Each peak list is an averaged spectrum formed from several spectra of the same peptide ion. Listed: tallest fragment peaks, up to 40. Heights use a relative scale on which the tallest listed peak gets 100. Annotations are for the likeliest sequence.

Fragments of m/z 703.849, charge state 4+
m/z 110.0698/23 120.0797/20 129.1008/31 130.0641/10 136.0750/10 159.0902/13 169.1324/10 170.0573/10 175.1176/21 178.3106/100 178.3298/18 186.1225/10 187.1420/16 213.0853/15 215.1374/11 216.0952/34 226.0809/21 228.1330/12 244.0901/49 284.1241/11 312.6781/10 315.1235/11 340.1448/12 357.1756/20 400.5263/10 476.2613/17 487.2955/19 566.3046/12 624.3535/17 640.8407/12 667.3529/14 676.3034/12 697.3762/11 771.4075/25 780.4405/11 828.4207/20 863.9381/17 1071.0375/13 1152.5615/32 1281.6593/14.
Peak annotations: y1 (175.1176); y4 (487.2955); y5 (624.3535); y5²⁺ (312.6781); y10 (1152.5615); y11²⁺ (640.8407); y12²⁺ (697.3762); y14²⁺ (828.4207); y15²⁺ (863.9381); y19²⁺ (1071.0375); b2 (244.0901); b3 (357.1756); b2-H2O (226.0809); b3-NH3 (340.1448); a2 (216.0952); int. TL-CO (187.1420); int. TL (215.1374); int. NI (228.1330); H immonium (110.0698); F immonium (120.0797)
What it could be:
#1 NELN[+0.9840]EAAETLAN[+0.9840]FLKDDANIHAIQR (high, 85%)
From protein: Phosphoheptose isomerase (gmhA, P63224)
Stretches of unproven order: N1-E2, N4-A6, A7-L10, N12-F13, D16-I20, A22-Q24

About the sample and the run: Material from Escherichia coli was analysed. Fragmentation was carried out by HCD.